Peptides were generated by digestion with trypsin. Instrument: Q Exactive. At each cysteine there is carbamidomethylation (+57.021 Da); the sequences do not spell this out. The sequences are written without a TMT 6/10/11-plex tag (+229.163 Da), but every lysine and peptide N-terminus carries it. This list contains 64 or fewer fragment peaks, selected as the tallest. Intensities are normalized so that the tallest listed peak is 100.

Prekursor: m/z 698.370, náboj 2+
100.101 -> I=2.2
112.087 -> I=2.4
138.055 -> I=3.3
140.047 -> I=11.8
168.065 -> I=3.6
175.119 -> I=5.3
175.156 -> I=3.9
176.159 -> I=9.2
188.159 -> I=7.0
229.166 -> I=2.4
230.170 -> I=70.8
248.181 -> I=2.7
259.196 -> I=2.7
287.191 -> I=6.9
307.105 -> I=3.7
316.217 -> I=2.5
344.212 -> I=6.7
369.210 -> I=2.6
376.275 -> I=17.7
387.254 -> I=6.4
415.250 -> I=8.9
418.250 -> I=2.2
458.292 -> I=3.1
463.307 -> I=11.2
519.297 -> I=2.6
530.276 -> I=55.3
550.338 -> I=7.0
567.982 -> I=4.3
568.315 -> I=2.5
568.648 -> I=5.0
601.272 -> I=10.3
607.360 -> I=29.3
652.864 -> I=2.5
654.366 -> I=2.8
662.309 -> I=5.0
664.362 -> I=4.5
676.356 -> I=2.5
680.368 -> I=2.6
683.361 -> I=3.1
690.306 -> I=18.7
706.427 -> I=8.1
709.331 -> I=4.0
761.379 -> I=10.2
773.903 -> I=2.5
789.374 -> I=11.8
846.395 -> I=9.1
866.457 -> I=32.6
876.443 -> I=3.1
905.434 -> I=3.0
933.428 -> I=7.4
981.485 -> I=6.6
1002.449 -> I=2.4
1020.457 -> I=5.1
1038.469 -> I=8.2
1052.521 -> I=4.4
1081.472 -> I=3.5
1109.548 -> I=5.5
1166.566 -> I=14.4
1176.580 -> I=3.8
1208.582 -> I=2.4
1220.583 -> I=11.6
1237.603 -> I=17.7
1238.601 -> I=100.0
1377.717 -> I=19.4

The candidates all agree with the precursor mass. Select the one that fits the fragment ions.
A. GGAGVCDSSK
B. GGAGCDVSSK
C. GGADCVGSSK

C fits best. b and y ions matched to peaks: 12 for A, 12 for B and 18 for C.

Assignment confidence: almost certain, 99%
Ion assignments: {"376.275": "y1", "463.307": "y2", "550.338": "y3", "607.360": "y4", "706.427": "y5", "866.457": "y6", "981.485": "y7", "1052.521": "y8", "1109.548": "y9", "287.191": "b1", "344.212": "b2", "415.250": "b3", "530.276": "b4", "690.306": "b5", "789.374": "b6", "846.395": "b7", "933.428": "b8", "1020.457": "b9", "1002.449": "b9-H2O", "259.196": "a1", "316.217": "a2", "387.254": "a3", "662.309": "a5", "761.379": "a6", "905.434": "a8", "230.170": "whole tag"}